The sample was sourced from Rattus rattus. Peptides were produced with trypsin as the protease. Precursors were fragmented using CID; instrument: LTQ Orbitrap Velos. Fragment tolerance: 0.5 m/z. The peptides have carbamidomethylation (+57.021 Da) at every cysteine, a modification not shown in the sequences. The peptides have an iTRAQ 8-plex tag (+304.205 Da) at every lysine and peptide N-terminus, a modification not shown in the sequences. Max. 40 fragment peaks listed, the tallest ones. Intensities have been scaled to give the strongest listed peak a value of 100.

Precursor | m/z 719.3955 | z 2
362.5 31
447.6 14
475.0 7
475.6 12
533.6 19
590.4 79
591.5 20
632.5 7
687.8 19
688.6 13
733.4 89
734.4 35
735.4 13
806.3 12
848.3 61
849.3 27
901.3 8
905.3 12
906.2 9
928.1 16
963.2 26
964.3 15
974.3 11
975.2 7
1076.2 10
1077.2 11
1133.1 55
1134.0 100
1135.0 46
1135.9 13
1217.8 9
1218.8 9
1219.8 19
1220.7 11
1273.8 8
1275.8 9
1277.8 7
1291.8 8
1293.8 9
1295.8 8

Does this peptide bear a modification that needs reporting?
None.

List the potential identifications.
GLDDTVSIASR
Certainty: firm, 99%

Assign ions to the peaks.
- b1, 362.5
- b2, 475.0
- b3, 590.4
- b3 isotope, 591.5
- y6, 632.5
- y7, 733.4
- y7 isotope, 734.4
- b5, 806.3
- y8, 848.3
- y8 isotope, 849.3
- b6, 905.3
- b6 isotope, 906.2
- y9, 963.2
- y9 isotope, 964.3

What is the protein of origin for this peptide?
Spen family transcriptional repressor (Spen, F1M816, Rattus norvegicus), residues 203 to 213.

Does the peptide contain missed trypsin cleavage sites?
No, none.